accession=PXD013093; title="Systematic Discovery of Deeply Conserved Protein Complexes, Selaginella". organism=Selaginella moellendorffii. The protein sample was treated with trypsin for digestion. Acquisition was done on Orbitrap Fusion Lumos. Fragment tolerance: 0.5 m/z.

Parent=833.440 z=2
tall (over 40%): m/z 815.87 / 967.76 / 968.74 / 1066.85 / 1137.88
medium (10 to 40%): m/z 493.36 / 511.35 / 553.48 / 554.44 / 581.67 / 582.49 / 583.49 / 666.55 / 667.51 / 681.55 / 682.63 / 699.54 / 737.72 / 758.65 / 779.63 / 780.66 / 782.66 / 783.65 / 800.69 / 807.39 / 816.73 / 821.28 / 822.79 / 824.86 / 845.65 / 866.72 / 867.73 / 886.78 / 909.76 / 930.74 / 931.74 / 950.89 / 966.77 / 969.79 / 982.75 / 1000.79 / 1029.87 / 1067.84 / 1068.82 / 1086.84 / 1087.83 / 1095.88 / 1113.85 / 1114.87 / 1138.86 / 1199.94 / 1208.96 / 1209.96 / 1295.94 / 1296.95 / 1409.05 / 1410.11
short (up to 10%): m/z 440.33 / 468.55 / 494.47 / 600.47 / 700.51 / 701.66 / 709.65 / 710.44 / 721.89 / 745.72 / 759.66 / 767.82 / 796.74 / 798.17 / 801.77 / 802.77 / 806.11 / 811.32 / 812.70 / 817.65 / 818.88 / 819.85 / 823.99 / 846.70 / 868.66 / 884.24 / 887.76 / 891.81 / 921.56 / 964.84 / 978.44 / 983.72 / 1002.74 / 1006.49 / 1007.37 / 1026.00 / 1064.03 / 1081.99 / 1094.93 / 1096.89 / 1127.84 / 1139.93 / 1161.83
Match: EQISAAVTSLLNEYK (prob. 0.99)
Elemental formula: C73H120N18O26 | Intensity explained: 54% | Precursor neutral mass: 1664.865 Da | Residues whose order the peaks leave open: E1-Q2, N12-K15
Explained peaks: 553.48: y4, 666.55: y5, 779.63: y6, 866.72: y7, 967.76: y8, 1066.85: y9, 1137.88: y10, 1208.96: y11, 1295.94: y12, 1409.05: y13, 600.47: b6, 699.54: b7, 800.69: b8, 1000.79: b10, 1113.85: b11, 440.33: b4-H2O, 582.49: b6-H2O, 681.55: b7-H2O, 782.66: b8-H2O, 982.75: b10-H2O, 1095.88: b11-H2O, 1199.94: a12, 824.86: precursor-H2O(2+), 554.44: y4 iso1, 667.51: y5 iso1, 682.63: b7-H2O iso1, 700.51: b7 iso1, 780.66: y6 iso1, 801.77: b8 iso1, 867.73: y7 iso1, 968.74: y8 iso1, 1067.84: y9 iso1, 1114.87: b11 iso1, 1138.86: y10 iso1, 1296.95: y12 iso1, 1410.11: y13 iso1